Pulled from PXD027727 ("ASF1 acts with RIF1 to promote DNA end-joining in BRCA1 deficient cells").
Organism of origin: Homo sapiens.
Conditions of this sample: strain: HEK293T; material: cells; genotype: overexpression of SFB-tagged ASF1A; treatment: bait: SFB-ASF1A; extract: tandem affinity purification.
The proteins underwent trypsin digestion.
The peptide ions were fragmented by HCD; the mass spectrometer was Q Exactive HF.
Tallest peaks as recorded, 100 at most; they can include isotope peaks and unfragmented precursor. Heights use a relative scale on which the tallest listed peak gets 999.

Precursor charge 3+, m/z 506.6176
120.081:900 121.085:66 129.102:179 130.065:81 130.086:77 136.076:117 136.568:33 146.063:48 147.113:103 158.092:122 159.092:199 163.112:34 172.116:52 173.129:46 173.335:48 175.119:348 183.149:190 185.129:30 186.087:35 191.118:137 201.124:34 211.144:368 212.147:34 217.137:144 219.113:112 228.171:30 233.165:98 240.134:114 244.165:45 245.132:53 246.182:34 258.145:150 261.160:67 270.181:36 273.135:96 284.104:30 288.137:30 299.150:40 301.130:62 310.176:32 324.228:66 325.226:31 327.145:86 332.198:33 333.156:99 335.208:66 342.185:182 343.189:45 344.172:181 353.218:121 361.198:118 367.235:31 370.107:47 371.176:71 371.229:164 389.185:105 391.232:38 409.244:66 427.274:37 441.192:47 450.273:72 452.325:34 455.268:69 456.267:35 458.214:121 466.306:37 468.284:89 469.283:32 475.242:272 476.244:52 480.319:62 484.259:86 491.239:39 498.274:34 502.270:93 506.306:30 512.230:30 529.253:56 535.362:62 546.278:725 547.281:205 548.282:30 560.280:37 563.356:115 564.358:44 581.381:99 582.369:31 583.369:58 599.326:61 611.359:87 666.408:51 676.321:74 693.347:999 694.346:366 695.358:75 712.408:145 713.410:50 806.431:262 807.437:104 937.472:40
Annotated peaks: [(693.35, "y5+"), (120.08, "immonium F"), (546.28, "y4+"), (211.14, "int. LP"), (694.35, "y5+ M+1"), (175.12, "y1+"), (475.24, "y3+"), (806.43, "y6+"), (547.28, "y4+ M+1"), (159.09, "immonium W"), (183.15, "int. LP-CO"), (342.19, "int. PLM"), (344.17, "y2-NH3+"), (371.23, "b3+"), (258.15, "b2+"), (712.41, "b6+"), (217.14, "int. LM-CO"), (191.12, "int. FA-CO"), (158.09, "y1-NH3+"), (353.22, "b3-H2O+"), (458.21, "y3-NH3+"), (361.20, "y2+"), (563.36, "b5-H2O+"), (240.13, "b2-H2O+"), (219.11, "int. FA"), (807.44, "y6+ M+1"), (333.16, "int. FAN"), (233.17, "int. IF-CO"), (273.14, "int. NW-CO"), (468.28, "b4+"), (676.32, "y5-NH3+"), (450.27, "b4-H2O+"), (455.27, "int. LPLM"), (261.16, "int. IF"), (121.09, "immonium F M+1"), (324.23, "int. LPL"), (301.13, "int. NW"), (529.25, "y4-NH3+"), (245.13, "int. LM"), (476.24, "y3+ M+1"), (713.41, "b6+ M+1"), (343.19, "y2-H2O+"), (564.36, "b5-H2O+ M+1"), (937.47, "y7+"), (186.09, "int. AN"), (456.27, "int. LPLM M+1"), (212.15, "int. LP M+1"), (452.33, "int. KLPL"), (332.20, "int. IFA"), (469.28, "b4+ M+1"), (548.28, "y4+ M+2")]
ID: EKLPLMIFANWR
Posterior probability: 99%
Alternative assignments: none
Modifications: none
Theoretical neutral mass: 1516.8224 Da
Precursor mass error: +5.6 ppm
Intensity explained: 75%
Cleavages seen: 10 of 11
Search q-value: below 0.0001
Protein: Acetyl-CoA carboxylase 2 (ACACB, O00763)
Location: 2147-2158
Species: Homo sapiens
Observed mass: 1516.831 Da